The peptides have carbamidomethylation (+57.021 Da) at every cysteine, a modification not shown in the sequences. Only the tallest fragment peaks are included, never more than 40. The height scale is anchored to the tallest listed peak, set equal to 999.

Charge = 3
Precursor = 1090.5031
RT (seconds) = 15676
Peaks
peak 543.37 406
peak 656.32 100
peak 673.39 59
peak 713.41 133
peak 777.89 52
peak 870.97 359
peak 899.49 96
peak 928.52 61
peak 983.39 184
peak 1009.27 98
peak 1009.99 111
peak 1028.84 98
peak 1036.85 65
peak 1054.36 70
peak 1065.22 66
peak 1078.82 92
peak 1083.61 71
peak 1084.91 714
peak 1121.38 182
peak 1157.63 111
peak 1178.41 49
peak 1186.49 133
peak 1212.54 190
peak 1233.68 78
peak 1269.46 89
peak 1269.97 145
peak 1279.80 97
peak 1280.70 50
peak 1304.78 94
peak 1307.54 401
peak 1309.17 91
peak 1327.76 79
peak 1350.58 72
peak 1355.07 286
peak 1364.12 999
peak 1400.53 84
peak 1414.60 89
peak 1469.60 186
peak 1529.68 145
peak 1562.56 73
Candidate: EDLIFDLGCHVDDSVHLFEEWGLPIWK [very strong, 99%]
Elemental formula: C152H217N35O44S | Calculated monoisotopic mass: 3268.5539 Da | Precursor error: -20.3 ppm | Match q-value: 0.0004 | Protein match: Adenylylsulfate reductase, alpha subunit (dsmv_0618, S7UU91) | Position in protein: 98-124 | Protein's organism: Desulfococcus multivorans | Neutral mass: 3268.487 Da | Residues whose order the peaks leave open: E1-D2, F5-D6, G8-D12, S14-V15, H16-L17, P24-I25, W26-K27
Assignments:
b23^2 1364.12
p-18^3 1084.91
y4 543.37
b22^2 1307.54
y14^2 870.97
b23-18^2 1355.07
y20^2 1212.54
b25^2 1469.60
b17^2 983.39
b19^2 1121.38
b13 1529.68
b20^2 1186.49
y6 713.41
y9 1157.63
y5 or b17^3 656.32
y25^3 1009.27
y7 899.49
y10 1304.78
b12 1414.60
y21^2 1269.46
y23^2 1400.53
y15^2 928.52
y12^2 777.89

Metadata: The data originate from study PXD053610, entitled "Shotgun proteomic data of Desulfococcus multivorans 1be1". Species sampled: Desulfococcus multivorans DSM 2059. Cell pellets lysed in urea/thiourea buffer, reduced (DTT), alkylated (iodoacetamide), trypsin in-solution digest; nanoLC trap-column with 25 cm C18, 240-min gradient; captive spray ESI, amaZon speed ETD ion trap, positive mode, top-20 MS/MS. The sample: strain: 1be1 (DSM 2059); material: cells; extract: whole-cell lysate, tryptic digest (soluble proteins, shotgun). Digestion protease: trypsin. The instrument used was Bruker Daltonics amaZon series. Low-resolution MS/MS; allow 0.5 m/z on fragment masses.